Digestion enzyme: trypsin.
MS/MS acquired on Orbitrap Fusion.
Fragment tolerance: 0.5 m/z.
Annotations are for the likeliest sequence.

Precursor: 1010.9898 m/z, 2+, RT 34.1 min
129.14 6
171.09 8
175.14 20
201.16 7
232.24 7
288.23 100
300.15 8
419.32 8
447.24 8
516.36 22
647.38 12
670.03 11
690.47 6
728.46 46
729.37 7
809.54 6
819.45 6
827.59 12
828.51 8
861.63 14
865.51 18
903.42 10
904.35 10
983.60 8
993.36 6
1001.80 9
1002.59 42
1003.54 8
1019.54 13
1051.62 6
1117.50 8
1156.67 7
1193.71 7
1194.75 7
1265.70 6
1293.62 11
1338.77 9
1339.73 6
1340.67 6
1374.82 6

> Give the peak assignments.
171.09 b2 | 175.14 y1 | 288.23 y2 | 300.15 b3 | 419.32 a4 | 447.24 b4 | 516.36 y4 | 647.38 b6 | 728.46 y6 | 729.37 y6 iso1 | 861.63 y14 2+ | 865.51 y7 | 1001.80 precursor-H2O 2+ | 1019.54 b9 | 1117.50 y9 | 1156.67 b10 | 1265.70 a11 | 1293.62 b11 | 1374.82 y11

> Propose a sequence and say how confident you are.
VAEFAEEKDHHPDIDIR
Est. probability: 0.99
Other contenders: n/a